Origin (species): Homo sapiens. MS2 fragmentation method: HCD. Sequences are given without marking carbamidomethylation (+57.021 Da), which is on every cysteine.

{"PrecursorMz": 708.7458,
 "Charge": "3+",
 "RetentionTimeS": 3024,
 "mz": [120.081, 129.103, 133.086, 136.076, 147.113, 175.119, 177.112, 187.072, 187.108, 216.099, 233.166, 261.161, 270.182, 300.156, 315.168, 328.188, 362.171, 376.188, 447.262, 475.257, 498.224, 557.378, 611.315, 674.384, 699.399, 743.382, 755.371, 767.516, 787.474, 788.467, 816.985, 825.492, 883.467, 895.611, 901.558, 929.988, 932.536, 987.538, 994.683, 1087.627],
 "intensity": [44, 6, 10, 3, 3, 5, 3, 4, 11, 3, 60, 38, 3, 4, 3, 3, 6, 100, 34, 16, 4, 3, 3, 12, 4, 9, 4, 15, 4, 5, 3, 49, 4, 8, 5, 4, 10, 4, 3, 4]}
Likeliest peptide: FLDVPTSNQQVKPLGLVLR [0.90]
Chemical formula: C97H162N26O27; Matched intensity: 76%; Bond coverage: 8 of 18
Marked peaks:
immonium F 120.081
y(1) 175.119
a(2) 233.166
b(2) 261.161
int GLV 270.182
int LDV 328.188
b(3) 376.188
a(4) 447.262
b(4) 475.257
y(5) 557.378
y(7) 767.516
y(15)-NH3 2+ 816.985
y(15) 2+ 825.492
y(8) 895.611
y(17) 2+ 932.536
y(9) 994.683